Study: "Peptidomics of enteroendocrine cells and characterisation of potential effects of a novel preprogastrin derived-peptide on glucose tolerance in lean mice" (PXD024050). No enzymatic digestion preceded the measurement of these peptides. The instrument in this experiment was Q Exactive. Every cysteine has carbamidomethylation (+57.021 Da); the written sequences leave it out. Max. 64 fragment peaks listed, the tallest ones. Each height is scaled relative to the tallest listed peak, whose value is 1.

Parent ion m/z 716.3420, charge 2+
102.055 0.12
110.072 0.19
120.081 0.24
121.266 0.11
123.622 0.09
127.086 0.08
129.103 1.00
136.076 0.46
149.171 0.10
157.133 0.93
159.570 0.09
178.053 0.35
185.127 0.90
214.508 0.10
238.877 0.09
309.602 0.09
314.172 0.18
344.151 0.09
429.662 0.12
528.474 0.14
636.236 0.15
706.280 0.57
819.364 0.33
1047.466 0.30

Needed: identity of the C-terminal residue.
Serine, symbol S.

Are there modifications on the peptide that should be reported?
Yes (oxidation on M10).

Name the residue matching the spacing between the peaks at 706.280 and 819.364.
It works out to 113.084, which fits leucine or isoleucine (L/I) (residue mass 113.084).

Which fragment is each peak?
a2 = 157.13; b2 = 185.13; y6 = 706.28; y7 = 819.36; y9 = 1047.47; imm. H = 110.07; b3 = 314.17; imm. E = 102.06; y3 = 344.15

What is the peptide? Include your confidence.
ALEADLLTNM[+15.9949]HTS (prob. 99%)